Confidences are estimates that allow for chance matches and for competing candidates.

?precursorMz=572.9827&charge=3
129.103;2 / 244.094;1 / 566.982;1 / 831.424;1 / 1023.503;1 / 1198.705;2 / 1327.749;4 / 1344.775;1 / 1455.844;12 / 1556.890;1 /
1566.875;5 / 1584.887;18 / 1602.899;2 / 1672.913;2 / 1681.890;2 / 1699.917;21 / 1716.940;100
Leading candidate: TGRLRGTKTVQEKEN
Conf.: 90%
Backbone bonds with an ion: 4 of 14
From protein: Large ribosomal subunit protein uL2 (RPL8, P62917)
Taxon: Homo sapiens
Neutral mass: 1715.926 Da
Assigned peaks:
1716.94  precursor
1584.89  b14
1455.84  b13
1566.88  b14-H2O
1327.75  b12
1198.71  b11
566.98  precursor-H2O+++
1556.89  a14
244.09  y2-H2O

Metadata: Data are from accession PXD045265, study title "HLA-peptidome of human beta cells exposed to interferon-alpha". Sample source (organism): Homo sapiens. Recorded for this sample: strain: ECN90 beta-cell line; material: pancreatic beta cells; treatment: interferon-alpha; fraction: odd HPLC fractions pool. Enzyme: none (no digestion step). The peptides were measured on Q Exactive HF.